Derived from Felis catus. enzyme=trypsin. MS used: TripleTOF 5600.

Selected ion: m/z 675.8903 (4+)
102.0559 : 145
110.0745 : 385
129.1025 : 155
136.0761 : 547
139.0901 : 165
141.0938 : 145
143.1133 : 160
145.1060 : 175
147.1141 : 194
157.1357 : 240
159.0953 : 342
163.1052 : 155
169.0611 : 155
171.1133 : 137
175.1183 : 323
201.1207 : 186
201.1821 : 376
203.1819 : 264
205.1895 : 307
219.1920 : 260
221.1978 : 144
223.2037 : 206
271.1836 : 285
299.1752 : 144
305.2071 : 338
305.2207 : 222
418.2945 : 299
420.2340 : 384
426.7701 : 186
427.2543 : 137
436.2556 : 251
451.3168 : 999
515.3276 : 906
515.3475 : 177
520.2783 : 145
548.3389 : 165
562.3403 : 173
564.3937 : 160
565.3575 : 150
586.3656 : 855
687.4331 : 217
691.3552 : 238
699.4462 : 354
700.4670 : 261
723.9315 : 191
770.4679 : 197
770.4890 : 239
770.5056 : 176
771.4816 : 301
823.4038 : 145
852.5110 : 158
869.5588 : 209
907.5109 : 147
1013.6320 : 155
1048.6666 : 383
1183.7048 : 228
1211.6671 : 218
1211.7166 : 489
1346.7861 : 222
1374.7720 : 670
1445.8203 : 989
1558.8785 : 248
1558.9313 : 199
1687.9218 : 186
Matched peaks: y1 (175.1183) | y5 (515.3276) | y6 (586.3656) | y7 (699.4462) | y8 (770.4890) | y9 (869.5588) | b1 (420.2340) | b2++ (426.7701) | b4 (1048.6666) | b5 (1211.7166) | b6 (1374.7720) | b7 (1445.8203) | b8 (1558.9313) | b9 (1687.9218) | b11-H2O++ (907.5109) | a6 (1346.7861) | E immonium (102.0559) | Y immonium (136.0761)
Candidate: [iTRAQ8plex]-DK[iTRAQ8plex]PVYYALEGSVAIAGAVIR
Confidence: 99%
Modified residues: an iTRAQ 8-plex tag on the N-terminus and an iTRAQ 8-plex tag on K2
Elemental formula: C110[13C]14H202N30[15N]2O34
Calculated mass: 2699.5472 Da
Mass error: -5.6 ppm
Share of listed intensity explained: 41%
Cleavages seen: 14 of 19